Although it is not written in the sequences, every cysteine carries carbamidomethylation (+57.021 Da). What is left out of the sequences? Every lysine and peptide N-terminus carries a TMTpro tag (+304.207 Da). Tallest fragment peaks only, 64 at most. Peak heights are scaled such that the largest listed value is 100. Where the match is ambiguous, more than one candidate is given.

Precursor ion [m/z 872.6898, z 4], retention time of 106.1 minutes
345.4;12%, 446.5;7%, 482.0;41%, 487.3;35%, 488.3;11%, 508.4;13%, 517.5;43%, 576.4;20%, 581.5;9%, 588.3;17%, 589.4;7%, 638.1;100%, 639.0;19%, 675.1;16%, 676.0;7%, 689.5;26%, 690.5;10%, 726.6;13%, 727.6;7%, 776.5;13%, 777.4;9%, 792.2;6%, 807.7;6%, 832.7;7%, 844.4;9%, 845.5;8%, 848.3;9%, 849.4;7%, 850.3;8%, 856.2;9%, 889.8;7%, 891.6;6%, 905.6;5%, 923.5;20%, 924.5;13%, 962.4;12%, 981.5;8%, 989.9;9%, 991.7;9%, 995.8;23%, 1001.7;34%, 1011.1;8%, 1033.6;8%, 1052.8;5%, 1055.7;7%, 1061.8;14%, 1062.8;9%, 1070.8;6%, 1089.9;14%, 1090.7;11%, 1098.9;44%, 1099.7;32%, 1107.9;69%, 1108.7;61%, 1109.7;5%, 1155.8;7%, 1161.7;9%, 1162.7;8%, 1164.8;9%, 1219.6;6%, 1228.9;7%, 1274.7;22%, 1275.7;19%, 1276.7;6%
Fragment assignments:
m/z 345.4: y7(2+) or b4(2+)
m/z 482.0: b7(2+)
m/z 487.3: y5
m/z 488.3: y5 isotope
m/z 517.5: b8(2+)
m/z 576.4: b3
m/z 581.5: b9(2+)
m/z 588.3: y6
m/z 589.4: y6 isotope
m/z 638.1: b10(2+)
m/z 675.1: y14(2+)
m/z 689.5: b4 or y7
m/z 776.5: b5 or y8
m/z 856.2: y17(2+)
m/z 891.6: b6
m/z 905.6: y9-H2O
m/z 923.5: y9
m/z 924.5: y9 isotope
m/z 1011.1: b16-H2O(2+)
m/z 1033.6: b8
m/z 1070.8: b17(2+)
m/z 1107.9: y21(2+)
m/z 1161.7: b9
m/z 1162.7: b9 isotope
m/z 1274.7: b10
m/z 1275.7: b10 isotope
Peptide call: TVAISDAAQLPQDYCTTPGGTLFSTTPGGTR
Reliability: 90%
PTMs: only the fixed ones | Chemical formula: C144[13C]7H240N38[15N]2O52S | Theoretical neutral mass: 3486.7262 Da | Intensity explained: 53% | Taxon: Rattus norvegicus | Neutral mass: 3486.730 Da

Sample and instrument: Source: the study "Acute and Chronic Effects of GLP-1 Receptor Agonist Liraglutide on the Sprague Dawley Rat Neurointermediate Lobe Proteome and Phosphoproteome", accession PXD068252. The sample under study is from Rattus norvegicus. Study of how the GLP-1 receptor agonist liraglutide changes the proteome and phosphoproteome of the rat neurointermediate lobe of the pituitary. Male and female rats received liraglutide or saline vehicle, either once (4 h) or daily for 14 days. Samples were TMT-labelled, pooled and fractionated. Recorded for this sample: material: neurointermediate lobe of pituitary; strain: Sprague Dawley; fraction: 10. Digestion of the proteins employed trypsin. Spectra from Orbitrap Fusion Lumos, fragmentation method CID. The fragment scans are low resolution (about ±0.5 m/z).